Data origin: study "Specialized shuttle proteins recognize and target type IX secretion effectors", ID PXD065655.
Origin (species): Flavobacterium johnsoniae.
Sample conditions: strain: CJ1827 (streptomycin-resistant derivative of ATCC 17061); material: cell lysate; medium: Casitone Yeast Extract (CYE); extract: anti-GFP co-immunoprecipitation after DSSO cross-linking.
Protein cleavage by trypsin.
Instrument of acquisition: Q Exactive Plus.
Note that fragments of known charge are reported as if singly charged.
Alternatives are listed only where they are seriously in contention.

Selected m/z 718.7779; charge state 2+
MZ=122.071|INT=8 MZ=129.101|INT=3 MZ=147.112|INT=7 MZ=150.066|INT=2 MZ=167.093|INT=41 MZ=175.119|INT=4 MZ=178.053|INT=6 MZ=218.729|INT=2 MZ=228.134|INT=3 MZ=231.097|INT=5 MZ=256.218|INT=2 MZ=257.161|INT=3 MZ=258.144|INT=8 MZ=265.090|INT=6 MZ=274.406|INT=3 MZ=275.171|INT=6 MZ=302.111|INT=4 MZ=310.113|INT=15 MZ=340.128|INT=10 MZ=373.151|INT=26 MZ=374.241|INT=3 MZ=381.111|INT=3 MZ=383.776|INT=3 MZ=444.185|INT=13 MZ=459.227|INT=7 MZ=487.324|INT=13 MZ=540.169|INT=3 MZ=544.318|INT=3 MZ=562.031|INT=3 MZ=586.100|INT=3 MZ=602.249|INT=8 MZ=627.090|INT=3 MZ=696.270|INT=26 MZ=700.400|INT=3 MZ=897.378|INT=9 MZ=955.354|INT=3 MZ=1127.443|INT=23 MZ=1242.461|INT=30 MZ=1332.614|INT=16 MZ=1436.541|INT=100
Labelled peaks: {"175.119": "y1 +R", "897.378": "y7", "1127.443": "y9 +DD", "1242.461": "y10 +D", "310.113": "b2 +H[Carbamidomethyl]D", "540.169": "b4 +DD", "955.354": "b8", "167.093": "a1", "1436.541": "precursor"}
Assignment: H[Carbamidomethyl]DDDSAQEC[Carbamidomethyl]FR (confidence 70%); or [Carbamidomethyl]-HDDDSAQEC[Carbamidomethyl]FR (confidence 15%); or HD[Carbamidomethyl]DDSAQEC[Carbamidomethyl]FR (confidence 5%)
The doubt is over which residue is modified.